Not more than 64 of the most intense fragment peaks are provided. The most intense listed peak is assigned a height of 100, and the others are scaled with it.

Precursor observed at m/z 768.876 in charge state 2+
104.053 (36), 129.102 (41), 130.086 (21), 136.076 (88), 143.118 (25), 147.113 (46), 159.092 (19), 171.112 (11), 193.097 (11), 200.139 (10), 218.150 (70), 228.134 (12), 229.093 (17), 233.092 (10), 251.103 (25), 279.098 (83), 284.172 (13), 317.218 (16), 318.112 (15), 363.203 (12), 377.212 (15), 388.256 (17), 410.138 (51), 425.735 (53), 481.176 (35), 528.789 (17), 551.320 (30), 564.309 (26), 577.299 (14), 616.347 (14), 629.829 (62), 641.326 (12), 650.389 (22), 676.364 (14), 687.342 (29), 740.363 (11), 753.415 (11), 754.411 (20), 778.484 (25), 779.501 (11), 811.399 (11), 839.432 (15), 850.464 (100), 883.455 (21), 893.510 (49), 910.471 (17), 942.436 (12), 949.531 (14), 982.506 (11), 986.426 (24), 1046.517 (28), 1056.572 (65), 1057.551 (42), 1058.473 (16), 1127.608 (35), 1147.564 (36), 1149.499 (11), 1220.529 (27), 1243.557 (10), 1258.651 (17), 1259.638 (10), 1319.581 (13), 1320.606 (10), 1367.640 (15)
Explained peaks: 104.05 is imm. M; 129.10 is y(1)-H2O; 130.09 is y(1)-NH3; 136.08 is imm. Y; 143.12 is int(AV-CO); 147.11 is y(1); 171.11 is int(AV); 200.14 is y(2)-H2O; 218.15 is y(2); 251.10 is a(2); 279.10 is b(2); 317.22 is y(3); 318.11 is int(DMA); 388.26 is y(4); 410.14 is b(3); 481.18 is b(4); 528.79 is y(9)^2; 551.32 is y(5); 564.31 is y(10)^2; 629.83 is y(11)^2; 650.39 is y(6); 687.34 is y(12)^2; 778.48 is y(7); 893.51 is y(8); 986.43 is b(8); 1056.57 is y(9); 1127.61 is y(10); 1149.50 is b(9); 1220.53 is b(10); 1258.65 is y(11)
Candidate peptides:
1) YDMAYDKVYAVAK, probability 0.99
Monoisotopic mass: 1535.7330 Da | Explained intensity: 61% | Cleavages seen: 12 of 12 | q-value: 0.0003 | Protein's organism: Cellulophaga lytica | Cleavage: one end was not made by the enzyme | Stretches of unproven order: none

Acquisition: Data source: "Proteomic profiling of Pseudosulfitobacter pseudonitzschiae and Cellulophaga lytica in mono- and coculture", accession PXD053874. Species in the dataset: Cellulophaga lytica and Pseudosulfitobacter pseudonitzschiae. Cells harvested from RMAR agar plates, lysed in SDS/DTT buffer by sonication, digested using protein aggregation capture on microparticles; nano-LC (nLC1000) Orbitrap Exploris 480 data-dependent MS/MS, label-free quantification with MaxQuant. Sample details: material: cells from agar colonies; medium: RMAR agar (1.2% agar). Cleavage enzyme: trypsin. Data were collected with HCD fragmentation on Orbitrap Exploris 480.